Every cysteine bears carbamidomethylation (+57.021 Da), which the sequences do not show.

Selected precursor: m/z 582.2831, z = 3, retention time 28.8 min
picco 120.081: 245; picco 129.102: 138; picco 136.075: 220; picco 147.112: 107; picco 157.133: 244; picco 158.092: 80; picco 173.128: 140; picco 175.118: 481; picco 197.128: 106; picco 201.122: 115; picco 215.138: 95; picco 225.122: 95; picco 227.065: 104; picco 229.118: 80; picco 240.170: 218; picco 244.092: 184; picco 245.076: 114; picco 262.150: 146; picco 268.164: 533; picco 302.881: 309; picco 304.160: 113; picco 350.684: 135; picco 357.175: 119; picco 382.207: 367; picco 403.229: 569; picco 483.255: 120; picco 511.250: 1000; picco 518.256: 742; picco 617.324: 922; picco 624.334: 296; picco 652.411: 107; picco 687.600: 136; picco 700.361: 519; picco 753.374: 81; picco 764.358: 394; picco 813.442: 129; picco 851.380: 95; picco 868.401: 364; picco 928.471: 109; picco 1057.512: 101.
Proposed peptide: (+26.02)-LQNEIEDLM(+15.99)VDVER
Certainty: 90%
Mods: an acetaldehyde adduct on the N-terminus and oxidation on M9
Share of listed intensity explained: 78%
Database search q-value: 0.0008
Precursor neutral mass: 1743.827 Da
Residues the ladder does not order: L1-Q2
Identified fragments: y_1-NH3+ 158.092; y_1+ 175.118; int. DL-CO 201.122; int. ED-H2O 227.065; int. DL 229.118; a_2+ 240.170; int. NE 244.092; int. ED 245.076; b_2+ 268.164; y_2+ 304.160; int. NEI 357.175; b_3+ 382.207; y_3+ 403.229; a_4+ 483.255; b_4+ 511.250; y_4+ 518.256; y_5+ 617.324; b_5+ 624.334; y_6-CH4SO+ 700.361; b_6+ 753.374; y_6+ 764.358; y_7-CH4SO+ 813.442; b_7-NH3+ 851.380; b_7+ 868.401; y_8-CH4SO+ 928.471; y_9-CH4SO+ 1057.512

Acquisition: The biological material was derived from Mus musculus. Experimental condition: genotype: wild type; treatment: anti-MCCA antibody pull-down. Peptides were generated by digestion with trypsin. Data were collected with HCD fragmentation on Q Exactive.